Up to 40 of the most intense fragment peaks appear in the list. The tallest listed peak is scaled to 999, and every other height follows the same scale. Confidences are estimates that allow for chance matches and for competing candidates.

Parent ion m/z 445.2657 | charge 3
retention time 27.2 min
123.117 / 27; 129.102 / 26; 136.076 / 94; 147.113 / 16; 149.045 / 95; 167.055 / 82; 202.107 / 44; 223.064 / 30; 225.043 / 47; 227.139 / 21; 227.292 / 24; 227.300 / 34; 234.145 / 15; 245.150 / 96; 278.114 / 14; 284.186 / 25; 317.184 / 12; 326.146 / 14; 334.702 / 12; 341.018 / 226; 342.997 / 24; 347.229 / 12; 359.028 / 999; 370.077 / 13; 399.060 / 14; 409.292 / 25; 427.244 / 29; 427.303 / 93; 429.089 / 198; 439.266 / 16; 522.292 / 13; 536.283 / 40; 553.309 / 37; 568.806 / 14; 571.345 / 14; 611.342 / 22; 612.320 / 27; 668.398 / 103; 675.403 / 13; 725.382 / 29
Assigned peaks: 147.113 = y1 +K; 571.345 = y5; 668.398 = y6 +P; 334.702 = y6^2+; 439.266 = b4; 553.309 = b5 +N; 129.102 = y1-18; 536.283 = b5-17
Peptide matches:
1) KVPNNIPPDIVK | highly likely, 90%
Mods: none | Chemical formula: C61H104N16O17 | Monoisotopic mass: 1332.7765 Da | Protein's organism: Homo sapiens | Neutral mass: 1332.775 Da | Order not shown by the fragments: K1-N4, P8-V11

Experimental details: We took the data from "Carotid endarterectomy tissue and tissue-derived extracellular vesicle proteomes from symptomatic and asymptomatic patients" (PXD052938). organism=Homo sapiens. Protease used: trypsin. How were the spectra acquired? On Orbitrap Exploris 480, using HCD.